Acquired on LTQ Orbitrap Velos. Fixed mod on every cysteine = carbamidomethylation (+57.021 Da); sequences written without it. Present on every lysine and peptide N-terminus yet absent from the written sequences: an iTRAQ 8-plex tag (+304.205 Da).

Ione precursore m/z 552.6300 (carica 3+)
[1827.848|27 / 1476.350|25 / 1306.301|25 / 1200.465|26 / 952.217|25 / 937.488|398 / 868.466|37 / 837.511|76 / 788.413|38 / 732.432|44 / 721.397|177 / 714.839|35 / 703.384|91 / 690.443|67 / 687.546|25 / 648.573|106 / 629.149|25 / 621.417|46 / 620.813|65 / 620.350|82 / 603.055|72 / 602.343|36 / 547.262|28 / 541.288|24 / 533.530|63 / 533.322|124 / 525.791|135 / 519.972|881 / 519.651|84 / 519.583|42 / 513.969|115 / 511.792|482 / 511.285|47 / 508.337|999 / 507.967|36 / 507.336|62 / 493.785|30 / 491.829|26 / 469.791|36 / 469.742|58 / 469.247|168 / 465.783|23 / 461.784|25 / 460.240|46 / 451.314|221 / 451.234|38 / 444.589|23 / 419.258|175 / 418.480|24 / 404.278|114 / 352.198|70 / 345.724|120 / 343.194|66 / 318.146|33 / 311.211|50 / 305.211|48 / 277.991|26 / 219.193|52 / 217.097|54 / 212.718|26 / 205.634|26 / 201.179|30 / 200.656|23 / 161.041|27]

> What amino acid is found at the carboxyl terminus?
Lysine, written K.

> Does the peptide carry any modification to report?
Yes, this peptide has phosphorylation on S6.

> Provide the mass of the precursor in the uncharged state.
The neutral mass is 1654.868 Da, from (m/z − 1.00728) × 3.

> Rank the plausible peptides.
1) VESTFS[Phospho]LGK [0.99]

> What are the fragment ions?
508.337  y2
519.972  precursor-H3PO4^3
937.488  b6-H3PO4
451.314  y1
721.397  b4
419.258  y5-H3PO4^2
533.322  b2
345.724  y4-H3PO4^2
404.278  b1
703.384  b4-H2O
620.350  b3
837.511  y5-H3PO4
690.443  y4-H3PO4
311.211  y3^2
305.211  intact tag
621.417  y3
788.413  y4
868.466  b5
602.343  b3-H2O